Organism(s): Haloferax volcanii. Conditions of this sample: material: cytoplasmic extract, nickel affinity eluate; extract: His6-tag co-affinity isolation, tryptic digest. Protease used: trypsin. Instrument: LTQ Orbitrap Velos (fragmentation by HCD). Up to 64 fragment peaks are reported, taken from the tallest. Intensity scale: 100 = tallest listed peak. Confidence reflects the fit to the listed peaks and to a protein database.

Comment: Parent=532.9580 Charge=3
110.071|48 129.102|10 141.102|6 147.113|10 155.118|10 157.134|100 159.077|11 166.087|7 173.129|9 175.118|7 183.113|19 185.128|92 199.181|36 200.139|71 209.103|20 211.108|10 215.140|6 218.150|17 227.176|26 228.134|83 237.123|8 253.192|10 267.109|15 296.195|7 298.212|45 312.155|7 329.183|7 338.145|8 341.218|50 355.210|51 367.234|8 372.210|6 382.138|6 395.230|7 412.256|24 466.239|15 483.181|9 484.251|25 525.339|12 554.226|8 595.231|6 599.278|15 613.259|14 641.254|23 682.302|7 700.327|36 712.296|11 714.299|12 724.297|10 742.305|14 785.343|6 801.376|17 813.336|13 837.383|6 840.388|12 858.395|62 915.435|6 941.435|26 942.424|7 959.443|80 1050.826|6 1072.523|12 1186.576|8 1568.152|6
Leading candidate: LALLNITGTTDEHAK - 99%
Monoisotopic mass: 1595.8519 Da
Intensity explained: 80%
Order not shown by the fragments: L1-A2
Fragment annotation: 110.071 is Imm-H, 129.102 is y1-18, 147.113 is y1, 157.134 is a2, 159.077 is internal TG, 185.128 is b2, 199.181 is internal LL-28, 200.139 is y2-18, 209.103 is internal HA, 215.140 is internal IT, 218.150 is y2, 227.176 is internal LL, 228.134 is internal LN, 267.109 is internal EH, 298.212 is b3, 329.183 is internal NIT, 338.145 is internal EHA, 341.218 is internal LLN, 355.210 is y3, 382.138 is internal DEH, 412.256 is internal ALLN, 466.239 is y4-18, 483.181 is internal TDEH, 484.251 is y4, 525.339 is b5, 599.278 is y5, 700.327 is y6, 801.376 is y7, 840.388 is y8-18, 858.395 is y8, 941.435 is y9-18, 942.424 is y9-17, 959.443 is y9, 1072.523 is y10, 1186.576 is y11